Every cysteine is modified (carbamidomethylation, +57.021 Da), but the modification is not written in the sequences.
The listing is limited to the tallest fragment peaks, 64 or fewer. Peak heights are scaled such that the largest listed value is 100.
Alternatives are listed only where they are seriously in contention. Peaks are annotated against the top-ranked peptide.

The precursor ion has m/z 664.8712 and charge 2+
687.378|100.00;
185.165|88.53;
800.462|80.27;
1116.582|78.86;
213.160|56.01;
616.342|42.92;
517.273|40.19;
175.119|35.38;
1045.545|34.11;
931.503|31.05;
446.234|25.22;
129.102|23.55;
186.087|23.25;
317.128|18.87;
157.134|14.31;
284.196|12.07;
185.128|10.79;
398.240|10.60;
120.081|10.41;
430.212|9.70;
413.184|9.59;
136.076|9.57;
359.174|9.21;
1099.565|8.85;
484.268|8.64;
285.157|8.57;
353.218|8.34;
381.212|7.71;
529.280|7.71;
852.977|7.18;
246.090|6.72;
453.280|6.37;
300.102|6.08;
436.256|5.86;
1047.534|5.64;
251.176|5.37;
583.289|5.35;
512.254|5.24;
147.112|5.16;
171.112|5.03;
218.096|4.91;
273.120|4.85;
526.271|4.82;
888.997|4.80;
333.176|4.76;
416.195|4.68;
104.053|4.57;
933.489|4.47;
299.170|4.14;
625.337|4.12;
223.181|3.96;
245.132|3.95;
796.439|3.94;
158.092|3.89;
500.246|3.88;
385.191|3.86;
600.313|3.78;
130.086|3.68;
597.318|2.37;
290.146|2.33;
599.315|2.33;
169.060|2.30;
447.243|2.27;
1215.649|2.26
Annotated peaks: 175.119 y1 +R; 290.146 y2 +D; 446.234 y4 +GV; 517.273 y5 +A; 616.342 y6 +V; 687.378 y7 +A; 800.462 y8 +L; 931.503 y9 +M; 1045.545 y10 +N; 1116.582 y11 +A; 1215.649 y12 +V; 213.160 b2 +LV; 284.196 b3 +A; 398.240 b4 +N; 529.280 b5 +M; 158.092 y1-NH3; 273.120 y2-NH3; 500.246 y5-NH3; 599.315 y6-NH3; 1099.565 y11-NH3; 381.212 b4-NH3; 512.254 b5-NH3; 625.337 b6-NH3; 185.165 a2; 157.134 LA-CO internal; 171.112 VA internal; 185.128 LA internal; 186.087 AN internal; 218.096 NM-CO internal; 245.132 ML internal; 246.090 NM internal; 285.157 VAN internal; 299.170 AVAG internal; 317.128 ANM internal; 359.174 NML internal; 416.195 VANM internal; 430.212 ANML internal; 104.053 Imm-M
Peptide: LVANMLAVAGVDR
How sure: 0.99
Mods: none
Chemical formula: C57H101N17O17S
Monoisotopic mass: 1327.7282 Da
Precursor error: -0.3 ppm
Explained intensity: 83%
Bonds covered: 11 of 12
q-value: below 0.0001
Precursor neutral mass: 1327.728 Da
Residues whose order the peaks leave open: G10-V11

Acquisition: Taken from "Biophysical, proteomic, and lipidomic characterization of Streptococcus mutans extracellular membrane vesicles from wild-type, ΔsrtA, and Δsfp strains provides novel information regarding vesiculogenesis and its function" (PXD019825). The sample originates from Streptococcus mutans serotype C. The sample: material: cytoplasmic membrane; medium: Terleckyj defined medium; genotype: srtA deletion. Enzyme: trypsin. Instrument | Q Exactive HF.